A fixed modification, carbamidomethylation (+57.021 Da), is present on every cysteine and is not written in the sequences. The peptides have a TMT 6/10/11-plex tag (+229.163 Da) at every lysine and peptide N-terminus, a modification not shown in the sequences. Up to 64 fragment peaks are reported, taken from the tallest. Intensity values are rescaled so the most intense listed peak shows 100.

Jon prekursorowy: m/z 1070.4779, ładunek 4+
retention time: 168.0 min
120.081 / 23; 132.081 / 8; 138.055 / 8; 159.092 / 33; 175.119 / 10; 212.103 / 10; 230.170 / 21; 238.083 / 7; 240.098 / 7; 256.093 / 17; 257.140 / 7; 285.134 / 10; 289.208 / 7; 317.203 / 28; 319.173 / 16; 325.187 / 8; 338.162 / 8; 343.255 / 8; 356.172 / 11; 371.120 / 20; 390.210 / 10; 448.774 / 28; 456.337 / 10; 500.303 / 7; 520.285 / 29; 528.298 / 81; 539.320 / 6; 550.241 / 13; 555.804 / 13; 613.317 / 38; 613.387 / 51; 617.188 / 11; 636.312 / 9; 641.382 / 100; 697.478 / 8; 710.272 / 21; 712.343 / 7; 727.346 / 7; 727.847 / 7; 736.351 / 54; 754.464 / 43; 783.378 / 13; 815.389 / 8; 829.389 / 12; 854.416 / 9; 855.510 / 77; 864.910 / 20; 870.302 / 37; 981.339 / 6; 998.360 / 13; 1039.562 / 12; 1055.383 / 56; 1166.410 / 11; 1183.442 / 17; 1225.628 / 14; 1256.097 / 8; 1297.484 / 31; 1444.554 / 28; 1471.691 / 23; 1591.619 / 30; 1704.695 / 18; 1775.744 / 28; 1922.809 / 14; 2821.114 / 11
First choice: SPNIIM(ox)SDADMDWAVEQAHFALFFNQGQCCCAGSR, probability 0.60; or SPNIIMSDADM(ox)DWAVEQAHFALFFNQGQCCCAGSR, probability 0.35
Species: Homo sapiens
Precursor neutral mass: 4277.882 Da
Marked peaks (best match):
120.08 → imm(F)
159.09 → imm(W)
175.12 → y1
212.10 → internal-PN
230.17 → tag ion
257.14 → internal-HF-CO
285.13 → internal-HF
289.21 → a1
317.20 → b1
319.17 → y3
325.19 → internal-PNI
356.17 → internal-AHF
390.21 → y4
500.30 → a3
528.30 → b3
550.24 → y5
613.39 → a4
641.38 → b4
710.27 → y6
754.46 → b5
870.30 → y7
981.34 → y8-NH3
998.36 → y8
1039.56 → b8-CH4SO
1055.38 → y9
1166.41 → y10-NH3
1183.44 → y10
1225.63 → b10-CH4SO
1297.48 → y11
1444.55 → y12
1471.69 → b12-CH4SO
1591.62 → y13
1704.70 → y14
1775.74 → y15
1922.81 → y16

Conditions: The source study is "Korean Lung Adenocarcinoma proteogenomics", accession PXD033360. The sample originates from Homo sapiens. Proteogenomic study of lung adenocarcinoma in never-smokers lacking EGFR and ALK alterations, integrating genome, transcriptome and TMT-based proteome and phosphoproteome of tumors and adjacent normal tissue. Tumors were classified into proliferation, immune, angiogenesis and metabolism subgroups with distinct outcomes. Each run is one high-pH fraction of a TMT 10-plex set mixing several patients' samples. Sample details: material: lung tissue; clinical group: never-smoker lung adenocarcinoma without EGFR or ALK alteration; extract: tryptic peptides, high-pH reversed-phase fraction, global proteome; fraction: 23. Peptides were generated by digestion with trypsin. Which instrument and fragmentation? Q Exactive and HCD.